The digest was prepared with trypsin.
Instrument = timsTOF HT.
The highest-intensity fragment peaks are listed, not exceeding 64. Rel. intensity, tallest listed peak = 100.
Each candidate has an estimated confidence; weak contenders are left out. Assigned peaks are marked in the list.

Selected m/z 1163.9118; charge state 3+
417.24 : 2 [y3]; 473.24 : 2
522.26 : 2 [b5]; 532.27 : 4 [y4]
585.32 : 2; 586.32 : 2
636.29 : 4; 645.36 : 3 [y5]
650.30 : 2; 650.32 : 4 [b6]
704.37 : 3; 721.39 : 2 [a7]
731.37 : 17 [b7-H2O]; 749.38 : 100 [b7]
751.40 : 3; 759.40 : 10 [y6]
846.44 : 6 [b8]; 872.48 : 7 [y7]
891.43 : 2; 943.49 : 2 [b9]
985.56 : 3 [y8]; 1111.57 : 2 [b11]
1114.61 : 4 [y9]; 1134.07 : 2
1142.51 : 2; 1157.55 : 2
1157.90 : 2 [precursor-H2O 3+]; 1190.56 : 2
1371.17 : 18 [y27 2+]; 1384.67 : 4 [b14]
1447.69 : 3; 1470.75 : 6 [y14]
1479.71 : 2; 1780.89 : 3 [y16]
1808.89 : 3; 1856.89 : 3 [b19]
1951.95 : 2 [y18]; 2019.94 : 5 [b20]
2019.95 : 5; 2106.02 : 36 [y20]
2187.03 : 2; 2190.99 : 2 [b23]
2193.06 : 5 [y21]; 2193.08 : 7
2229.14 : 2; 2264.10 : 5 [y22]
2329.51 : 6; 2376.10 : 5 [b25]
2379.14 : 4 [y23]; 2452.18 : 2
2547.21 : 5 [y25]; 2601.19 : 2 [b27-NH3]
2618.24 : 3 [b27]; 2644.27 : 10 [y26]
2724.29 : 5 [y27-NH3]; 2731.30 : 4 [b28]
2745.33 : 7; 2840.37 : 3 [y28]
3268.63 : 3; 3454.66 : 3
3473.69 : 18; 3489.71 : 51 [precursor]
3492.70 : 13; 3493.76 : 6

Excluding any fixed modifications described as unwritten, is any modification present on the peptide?
Nope.

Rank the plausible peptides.
IYSGTQVPPPADASPGGNFYGGGNAEILNLDEIR
Conf.: 0.99

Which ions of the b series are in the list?
b5, b6, b7, b8, b9, b11, b14, b19, b20, b23, b25, b27 and b28.

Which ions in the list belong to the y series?
y3, y4, y5, y6, y7, y8, y9, y14, y16, y18, y20, y21, y22, y23, y25, y26, y27 and y28.

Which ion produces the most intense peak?
The ion at m/z 749.38 is b7, corresponding to the first 7 residues (IYSGTQV), charge 1+.